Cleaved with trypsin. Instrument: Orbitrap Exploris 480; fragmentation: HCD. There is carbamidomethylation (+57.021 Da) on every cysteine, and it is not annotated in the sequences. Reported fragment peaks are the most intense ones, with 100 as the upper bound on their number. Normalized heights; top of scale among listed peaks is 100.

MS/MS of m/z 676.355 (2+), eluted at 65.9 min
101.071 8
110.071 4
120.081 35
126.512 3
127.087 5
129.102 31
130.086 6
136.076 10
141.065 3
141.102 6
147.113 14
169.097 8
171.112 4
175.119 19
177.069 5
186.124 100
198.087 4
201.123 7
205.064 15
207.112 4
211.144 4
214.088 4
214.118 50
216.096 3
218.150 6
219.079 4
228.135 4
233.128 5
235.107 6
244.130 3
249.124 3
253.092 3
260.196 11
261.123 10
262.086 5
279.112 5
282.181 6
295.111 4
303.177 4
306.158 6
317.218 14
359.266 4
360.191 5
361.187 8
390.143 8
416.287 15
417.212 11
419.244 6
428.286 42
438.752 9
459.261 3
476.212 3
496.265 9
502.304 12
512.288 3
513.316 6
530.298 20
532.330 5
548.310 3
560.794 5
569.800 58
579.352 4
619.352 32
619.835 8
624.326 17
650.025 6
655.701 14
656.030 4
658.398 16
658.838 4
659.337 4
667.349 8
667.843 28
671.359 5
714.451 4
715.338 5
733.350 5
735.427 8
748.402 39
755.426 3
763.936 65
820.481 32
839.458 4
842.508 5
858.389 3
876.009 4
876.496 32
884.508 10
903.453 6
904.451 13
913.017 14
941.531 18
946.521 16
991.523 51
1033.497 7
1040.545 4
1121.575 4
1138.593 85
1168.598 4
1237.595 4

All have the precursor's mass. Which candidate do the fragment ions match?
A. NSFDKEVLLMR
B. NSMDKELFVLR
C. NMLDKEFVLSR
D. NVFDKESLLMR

D. Count the b and y ions that match: 4 for A, 1 for B, 1 for C and 15 for D.

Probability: 99%
Matched peaks: 175.119 (y1) | 306.158 (y2) | 419.244 (y3) | 532.330 (y4) | 748.402 (y6) | 876.496 (y7) | 438.752 (y7^2) | 991.523 (y8) | 496.265 (y8^2) | 1138.593 (y9) | 569.800 (y9^2) | 214.118 (b2) | 361.187 (b3) | 476.212 (b4) | 733.350 (b6) | 1121.575 (y9-NH3) | 560.794 (y9-H2O^2) | 715.338 (b6-H2O) | 186.124 (a2) | 667.349 (parent-H2O^2) | 667.843 (parent-NH3^2) | 201.123 (internal SL) | 244.130 (internal DK) | 120.081 (F immonium)
Probably mixed in: M[Oxidation]GGQLGGDRVTVQNLQVLK, 3+, precursor 677.03. Ions: 147.113 (y1) | 205.064 (b2) | 260.196 (y2) | 262.086 (b3) | 359.266 (y3) | 390.143 (b4) | 714.451 (y6) | 842.508 (y7)